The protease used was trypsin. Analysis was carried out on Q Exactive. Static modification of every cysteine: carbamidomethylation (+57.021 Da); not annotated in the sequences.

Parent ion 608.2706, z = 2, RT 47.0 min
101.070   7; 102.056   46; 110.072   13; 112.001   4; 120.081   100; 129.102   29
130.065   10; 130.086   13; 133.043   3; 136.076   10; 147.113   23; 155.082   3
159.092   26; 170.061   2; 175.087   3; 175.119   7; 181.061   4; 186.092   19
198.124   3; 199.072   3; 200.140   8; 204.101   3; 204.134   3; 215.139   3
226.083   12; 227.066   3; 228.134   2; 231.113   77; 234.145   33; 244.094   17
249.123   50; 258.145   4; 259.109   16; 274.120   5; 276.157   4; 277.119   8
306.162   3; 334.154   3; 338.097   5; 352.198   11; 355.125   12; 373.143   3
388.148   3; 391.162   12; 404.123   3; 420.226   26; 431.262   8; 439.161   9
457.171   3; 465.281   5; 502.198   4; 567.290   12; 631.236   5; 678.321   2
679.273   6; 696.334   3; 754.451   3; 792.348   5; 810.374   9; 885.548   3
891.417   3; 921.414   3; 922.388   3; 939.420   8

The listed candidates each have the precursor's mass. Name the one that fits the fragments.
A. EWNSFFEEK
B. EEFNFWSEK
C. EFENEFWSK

C

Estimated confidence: 99%
Ion assignments: {"102.056": "a1", "120.081": "imm F", "129.102": "y1-H2O", "130.086": "y1-NH3", "147.113": "y1", "159.092": "imm W", "226.083": "internal-EN-H2O", "234.145": "y2", "244.094": "internal-EN", "249.123": "a2", "259.109": "b2-H2O", "274.120": "internal-WS", "277.119": "b2", "306.162": "internal-FW-CO", "334.154": "internal-FW", "388.148": "b3-H2O", "391.162": "internal-FEN", "420.226": "y3", "502.198": "b4-H2O", "567.290": "y4", "631.236": "b5-H2O", "678.321": "y5-H2O", "696.334": "y5", "810.374": "y6", "921.414": "y7-H2O", "922.388": "y7-NH3", "939.420": "y7"}